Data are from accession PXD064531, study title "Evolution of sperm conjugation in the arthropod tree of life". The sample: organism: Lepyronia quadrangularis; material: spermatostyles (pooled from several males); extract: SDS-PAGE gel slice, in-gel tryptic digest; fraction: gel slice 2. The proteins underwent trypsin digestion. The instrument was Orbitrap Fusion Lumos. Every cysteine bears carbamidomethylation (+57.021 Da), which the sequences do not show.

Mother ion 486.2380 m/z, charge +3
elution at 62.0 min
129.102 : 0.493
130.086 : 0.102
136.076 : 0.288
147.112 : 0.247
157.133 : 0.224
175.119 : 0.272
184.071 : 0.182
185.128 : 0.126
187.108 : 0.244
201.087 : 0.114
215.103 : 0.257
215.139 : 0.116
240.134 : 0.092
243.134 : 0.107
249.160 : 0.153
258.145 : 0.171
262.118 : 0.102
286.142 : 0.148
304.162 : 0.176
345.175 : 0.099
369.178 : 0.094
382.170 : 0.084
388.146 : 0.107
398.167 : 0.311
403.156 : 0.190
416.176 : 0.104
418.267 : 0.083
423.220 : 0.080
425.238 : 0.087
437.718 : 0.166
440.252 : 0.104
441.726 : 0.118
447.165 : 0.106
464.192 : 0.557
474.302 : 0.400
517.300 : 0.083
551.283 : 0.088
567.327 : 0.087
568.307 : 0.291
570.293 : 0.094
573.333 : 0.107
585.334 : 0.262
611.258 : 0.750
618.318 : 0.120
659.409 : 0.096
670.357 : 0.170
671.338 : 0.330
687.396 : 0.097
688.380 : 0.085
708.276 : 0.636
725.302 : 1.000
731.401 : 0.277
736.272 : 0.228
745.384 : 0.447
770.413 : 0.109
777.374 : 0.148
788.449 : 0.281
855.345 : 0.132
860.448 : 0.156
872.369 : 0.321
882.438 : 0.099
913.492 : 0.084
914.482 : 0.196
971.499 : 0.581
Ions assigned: 175.119: y1, 304.162: y2, 440.252: b4-NH3, 447.165: y3-NH3, 464.192: y3, 567.327: b5-H2O, 568.307: b5-NH3, 585.334: b5, 611.258: y4, 708.276: y5-NH3, 725.302: y5, 855.345: y6-NH3, 872.369: y6
Possible sequences:
  KLTNQFNFCER (0.99)
PTMs: only the fixed ones; Formula: C63H97N19O19S; Calculated monoisotopic mass: 1455.6929 Da; Mass error: -0.5 ppm; Share of listed intensity explained: 34%; Backbone bonds with an ion: 6 of 10; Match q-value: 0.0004; Protein match: Uncharacterized protein (g.24733, A0A1B6GIP3); Location: 198-208; Neutral mass: 1455.692 Da